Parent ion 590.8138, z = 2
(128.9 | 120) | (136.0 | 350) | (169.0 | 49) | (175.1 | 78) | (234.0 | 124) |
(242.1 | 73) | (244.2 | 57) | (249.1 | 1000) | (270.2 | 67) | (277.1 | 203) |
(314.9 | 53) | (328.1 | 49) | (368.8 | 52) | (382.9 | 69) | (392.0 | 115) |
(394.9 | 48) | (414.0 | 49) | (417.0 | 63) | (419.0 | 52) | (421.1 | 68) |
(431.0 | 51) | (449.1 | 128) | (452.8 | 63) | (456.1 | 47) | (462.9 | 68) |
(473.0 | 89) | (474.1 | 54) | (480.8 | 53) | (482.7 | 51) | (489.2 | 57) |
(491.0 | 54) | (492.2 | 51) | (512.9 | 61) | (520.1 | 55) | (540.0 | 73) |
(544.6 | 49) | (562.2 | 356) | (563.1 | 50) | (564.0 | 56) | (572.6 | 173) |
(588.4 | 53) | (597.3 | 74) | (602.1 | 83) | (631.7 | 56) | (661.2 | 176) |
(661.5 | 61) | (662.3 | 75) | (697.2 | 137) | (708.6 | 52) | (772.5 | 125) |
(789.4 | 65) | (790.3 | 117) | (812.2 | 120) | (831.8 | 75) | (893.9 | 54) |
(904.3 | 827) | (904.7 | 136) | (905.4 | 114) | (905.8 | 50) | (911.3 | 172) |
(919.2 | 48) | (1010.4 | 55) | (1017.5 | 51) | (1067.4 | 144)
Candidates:
* YIDQVLGGTSK | confident, 99%
Monoisotopic mass: 1179.6136 Da; Share of listed intensity explained: 44%; Bond coverage: 5 of 10; Source protein: Malic enzyme (NAD-binding) (maeA, Q0K6Z3); Species: Cupriavidus necator; Precursor neutral mass: 1179.613 Da; Order not shown by the fragments: Y1-I2, D3-Q4, G7-T9, S10-K11
Fragment ions: 128.9 [y1-H2O] | 234.0 [y2] | 249.1 [a2] | 277.1 [b2] | 392.0 [b3 or y4] | 449.1 [y5] | 452.8 [y9(2+)] | 520.1 [b4] | 562.2 [y6] | 563.1 [y6 M+1] | 661.2 [y7] | 904.3 [y9]

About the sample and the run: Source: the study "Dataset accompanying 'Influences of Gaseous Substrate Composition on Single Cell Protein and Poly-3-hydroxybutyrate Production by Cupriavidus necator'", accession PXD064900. Taxonomy: Cupriavidus necator H16. Sample details: strain: H16 (ATCC 17699); material: cell pellet; medium: defined minimal medium DSM 55 modified. enzyme=trypsin. The instrument in this experiment was Orbitrap Fusion Lumos. Fragment tolerance: 0.5 m/z.